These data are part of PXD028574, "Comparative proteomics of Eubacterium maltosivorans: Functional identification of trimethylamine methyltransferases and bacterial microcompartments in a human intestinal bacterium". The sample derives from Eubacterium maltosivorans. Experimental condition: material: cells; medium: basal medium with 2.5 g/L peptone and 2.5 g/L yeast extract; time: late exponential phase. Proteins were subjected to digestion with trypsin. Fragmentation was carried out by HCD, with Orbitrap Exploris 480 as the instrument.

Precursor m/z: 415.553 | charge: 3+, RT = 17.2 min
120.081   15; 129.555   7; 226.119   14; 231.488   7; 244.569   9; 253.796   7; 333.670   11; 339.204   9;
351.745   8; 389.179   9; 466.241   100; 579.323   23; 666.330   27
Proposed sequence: RPPDLPQYMK, uncertain, 60% / something unlisted, uncertain, 40%
Peak annotations: 666.330 -> y5, 333.670 -> y5++, 466.241 -> b4, 579.323 -> b5, 226.119 -> internal PQ, 339.204 -> internal LPQ, 389.179 -> internal PQY